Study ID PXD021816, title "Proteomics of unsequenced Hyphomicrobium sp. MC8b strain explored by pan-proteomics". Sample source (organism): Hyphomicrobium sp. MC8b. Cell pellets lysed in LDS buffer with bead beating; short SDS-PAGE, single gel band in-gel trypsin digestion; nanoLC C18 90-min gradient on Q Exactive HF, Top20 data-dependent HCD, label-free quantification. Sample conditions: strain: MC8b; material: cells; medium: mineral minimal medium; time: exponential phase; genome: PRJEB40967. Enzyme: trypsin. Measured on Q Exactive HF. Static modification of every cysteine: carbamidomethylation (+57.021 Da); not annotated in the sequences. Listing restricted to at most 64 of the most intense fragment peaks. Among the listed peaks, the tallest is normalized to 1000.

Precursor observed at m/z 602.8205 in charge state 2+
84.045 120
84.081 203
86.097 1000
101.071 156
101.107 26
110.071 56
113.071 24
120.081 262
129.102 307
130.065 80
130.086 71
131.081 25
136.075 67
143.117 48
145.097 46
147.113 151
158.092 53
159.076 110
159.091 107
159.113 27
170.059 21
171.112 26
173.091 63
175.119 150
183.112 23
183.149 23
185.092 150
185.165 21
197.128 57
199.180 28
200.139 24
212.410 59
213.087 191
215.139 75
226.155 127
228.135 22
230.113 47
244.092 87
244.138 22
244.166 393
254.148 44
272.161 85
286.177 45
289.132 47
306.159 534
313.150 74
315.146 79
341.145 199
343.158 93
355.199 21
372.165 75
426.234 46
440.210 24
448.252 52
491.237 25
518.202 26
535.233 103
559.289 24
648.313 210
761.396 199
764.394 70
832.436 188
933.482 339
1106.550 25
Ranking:
1) TGITALLNDMR | almost certain, 99%
Intensity explained: 57%; Neutral mass: 1203.626 Da
Labelled peaks: 86.10 is Imm-L/I; 131.08 is a2; 143.12 is int GI-CO; 145.10 is int TA-CO; 158.09 is y1-NH3; 159.08 is b2; 171.11 is int GI; 173.09 is int TA; 175.12 is y1; 197.13 is int IT-H2O; 200.14 is int LN-CO; 215.14 is int IT; 228.14 is int LN; 244.17 is a3; 254.15 is b3-H2O; 272.16 is b3; 286.18 is int ITA; 289.13 is y2-NH3; 306.16 is y2; 343.16 is int LND; 355.20 is b4-H2O; 426.23 is b5-H2O; 518.20 is y4-NH3; 535.23 is y4; 648.31 is y5; 761.40 is y6; 832.44 is y7; 933.48 is y8